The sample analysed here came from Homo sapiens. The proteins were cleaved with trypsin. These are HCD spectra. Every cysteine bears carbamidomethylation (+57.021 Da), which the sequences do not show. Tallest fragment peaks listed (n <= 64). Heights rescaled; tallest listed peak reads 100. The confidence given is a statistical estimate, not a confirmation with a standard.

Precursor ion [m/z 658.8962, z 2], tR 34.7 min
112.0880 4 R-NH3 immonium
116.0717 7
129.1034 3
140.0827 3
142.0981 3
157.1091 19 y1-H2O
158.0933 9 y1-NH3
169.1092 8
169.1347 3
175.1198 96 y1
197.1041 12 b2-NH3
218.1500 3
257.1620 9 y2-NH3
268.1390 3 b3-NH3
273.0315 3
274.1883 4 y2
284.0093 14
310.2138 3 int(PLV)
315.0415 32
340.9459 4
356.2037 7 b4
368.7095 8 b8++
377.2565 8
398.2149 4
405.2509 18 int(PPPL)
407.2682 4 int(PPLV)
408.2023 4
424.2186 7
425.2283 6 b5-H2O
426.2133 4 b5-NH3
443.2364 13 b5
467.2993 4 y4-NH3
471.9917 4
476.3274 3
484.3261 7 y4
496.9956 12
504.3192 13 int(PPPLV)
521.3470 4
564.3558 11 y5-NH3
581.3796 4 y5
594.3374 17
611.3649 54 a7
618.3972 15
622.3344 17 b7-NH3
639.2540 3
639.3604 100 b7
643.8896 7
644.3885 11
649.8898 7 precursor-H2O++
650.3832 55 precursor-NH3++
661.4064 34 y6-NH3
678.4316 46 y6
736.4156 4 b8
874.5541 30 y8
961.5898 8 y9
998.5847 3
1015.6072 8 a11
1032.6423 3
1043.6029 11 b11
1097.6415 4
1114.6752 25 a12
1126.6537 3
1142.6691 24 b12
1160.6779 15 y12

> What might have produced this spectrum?
RGAASPVPPPLVR - 99%

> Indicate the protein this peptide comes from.
Dual specificity phosphatase 28 (DUSP28, Q4G0W2), residues 9 to 21.